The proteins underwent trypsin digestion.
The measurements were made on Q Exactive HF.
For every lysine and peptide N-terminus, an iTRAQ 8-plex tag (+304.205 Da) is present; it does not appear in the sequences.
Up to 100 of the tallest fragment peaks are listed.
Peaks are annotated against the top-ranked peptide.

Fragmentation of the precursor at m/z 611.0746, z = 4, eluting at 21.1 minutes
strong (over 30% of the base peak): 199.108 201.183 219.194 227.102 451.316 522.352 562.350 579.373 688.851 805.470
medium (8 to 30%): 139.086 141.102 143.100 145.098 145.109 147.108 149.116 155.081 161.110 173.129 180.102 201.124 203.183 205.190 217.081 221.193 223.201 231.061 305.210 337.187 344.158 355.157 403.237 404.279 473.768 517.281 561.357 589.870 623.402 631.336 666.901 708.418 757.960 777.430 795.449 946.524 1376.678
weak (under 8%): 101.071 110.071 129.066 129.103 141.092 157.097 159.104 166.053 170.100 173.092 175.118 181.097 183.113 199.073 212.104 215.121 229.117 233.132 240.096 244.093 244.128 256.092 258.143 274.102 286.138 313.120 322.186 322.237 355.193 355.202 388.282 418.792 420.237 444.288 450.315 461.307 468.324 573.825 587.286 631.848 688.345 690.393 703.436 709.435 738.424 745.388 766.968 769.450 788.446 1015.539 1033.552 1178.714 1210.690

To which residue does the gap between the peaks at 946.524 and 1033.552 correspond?
The spacing of 87.028 matches serine (S), whose residue mass is 87.032.

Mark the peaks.
451.316,y1 +K
579.373,y2 +Q
708.418,y3 +E
805.470,y4 +P
403.237,y4²⁺
461.307,b1 +R
703.436,b3 +LE
946.524,b6 +AGD
473.768,b6²⁺
1033.552,b7 +S
517.281,b7²⁺
573.825,b8²⁺ +I
631.336,b9²⁺ +D
1376.678,b10 +D
688.851,b10²⁺
745.388,b11²⁺ +L
562.350,y2-NH3
788.446,y4-NH3
1015.539,b7-H2O
244.093,AGD internal
355.157,PEQ internal
101.071,imm Q
305.210,tag ion

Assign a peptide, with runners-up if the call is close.
RLEAGDSIDDLM(ox)PEQK, 99%